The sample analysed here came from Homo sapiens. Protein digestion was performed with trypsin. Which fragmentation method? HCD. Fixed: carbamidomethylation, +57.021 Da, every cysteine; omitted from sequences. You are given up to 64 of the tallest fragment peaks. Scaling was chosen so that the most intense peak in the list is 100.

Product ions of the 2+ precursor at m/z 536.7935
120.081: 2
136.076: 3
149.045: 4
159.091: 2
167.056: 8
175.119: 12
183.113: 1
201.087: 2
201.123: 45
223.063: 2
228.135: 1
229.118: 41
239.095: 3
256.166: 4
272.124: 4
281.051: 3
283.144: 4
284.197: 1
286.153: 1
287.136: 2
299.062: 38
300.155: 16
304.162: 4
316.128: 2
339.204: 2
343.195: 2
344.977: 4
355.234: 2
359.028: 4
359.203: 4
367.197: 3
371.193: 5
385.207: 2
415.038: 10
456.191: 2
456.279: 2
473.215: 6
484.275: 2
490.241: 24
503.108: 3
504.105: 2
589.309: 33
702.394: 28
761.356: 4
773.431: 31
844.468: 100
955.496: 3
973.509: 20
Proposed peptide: VQ(+0.98)AALVWER - high
PTMs: deamidation on Q2
Molecular formula: C49H77N13O14
Explained intensity: 79%
Source protein: Reticulophagy regulator 3 (RETREG3, Q86VR2)
Taxon: Homo sapiens
Order not shown by the fragments: none
Marked peaks: imm. W at 159.091, y1 at 175.119, int Q(+0.98)A at 201.087, a2 at 201.123, b2 at 229.118, int AAL at 256.166, int Q(+0.98)AA at 272.124, int ALV at 284.197, y2-H2O at 286.153, y2-NH3 at 287.136, b3 at 300.155, y2 at 304.162, int WE at 316.128, a4 at 343.195, int AALV at 355.234, b4 at 371.193, int Q(+0.98)AAL at 385.207, a5 at 456.279, y3-NH3 at 473.215, b5 at 484.275, y3 at 490.241, y4 at 589.309, y5 at 702.394, y6 at 773.431, y7 at 844.468, y8-H2O at 955.496, y8 at 973.509